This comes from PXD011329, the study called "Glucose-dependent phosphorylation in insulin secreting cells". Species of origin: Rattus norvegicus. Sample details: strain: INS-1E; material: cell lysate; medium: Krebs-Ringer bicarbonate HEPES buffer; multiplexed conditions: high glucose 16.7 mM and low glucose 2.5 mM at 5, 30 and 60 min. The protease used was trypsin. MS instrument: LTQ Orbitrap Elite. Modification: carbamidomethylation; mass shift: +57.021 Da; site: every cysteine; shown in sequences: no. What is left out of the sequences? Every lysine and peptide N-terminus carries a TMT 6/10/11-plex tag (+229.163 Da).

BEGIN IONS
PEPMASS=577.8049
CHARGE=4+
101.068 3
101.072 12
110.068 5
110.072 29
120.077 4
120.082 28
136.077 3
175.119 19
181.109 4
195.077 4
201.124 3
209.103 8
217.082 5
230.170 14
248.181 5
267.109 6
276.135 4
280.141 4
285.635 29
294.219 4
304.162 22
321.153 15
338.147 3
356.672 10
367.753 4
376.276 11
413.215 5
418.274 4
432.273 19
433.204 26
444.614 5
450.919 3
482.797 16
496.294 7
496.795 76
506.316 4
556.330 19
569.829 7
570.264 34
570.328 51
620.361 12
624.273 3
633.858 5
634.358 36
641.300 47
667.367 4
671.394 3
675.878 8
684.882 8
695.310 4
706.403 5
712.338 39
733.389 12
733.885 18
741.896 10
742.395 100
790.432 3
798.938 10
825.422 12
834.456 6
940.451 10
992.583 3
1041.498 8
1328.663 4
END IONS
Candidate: KFEEFQTDLAAHEER (confidence 99%)
Mods: only the fixed ones
Monoisotopic mass: 2307.1901 Da
Mass error: +0.2 ppm
Matched intensity: 83%
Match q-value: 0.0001
Neutral mass: 2307.190 Da
Order not fixed by the main ion series: none
Marked peaks: imm(Q) at 101.072, imm(H) at 110.072, imm(F) at 120.082, y1 at 175.119, int. AH-CO at 181.109, int. AH at 209.103, int. TD at 217.082, whole tag at 230.170, int. HE at 267.109, int. FQ at 276.135, int. AAH at 280.141, y4 2+ at 285.635, b1 2+ at 294.219, y2 at 304.162, y5 2+ at 321.153, int. AHE at 338.147, y6 2+ at 356.672, b2 2+ at 367.753, y7 2+ at 413.215, b3 2+ at 432.273, y3 at 433.204, b4 2+ at 496.795, y4 at 570.264, b5 2+ at 570.328, y5-NH3 at 624.273, b6 2+ at 634.358, y5 at 641.300, b7-H2O 2+ at 675.878, b7 2+ at 684.882, y6-NH3 at 695.310, y6 at 712.338, b8-H2O 2+ at 733.389, b8-NH3 2+ at 733.885, b8 2+ at 742.395, b9 2+ at 798.938, y7 at 825.422, b10 2+ at 834.456, y8 at 940.451, b4 at 992.583, y9 at 1041.498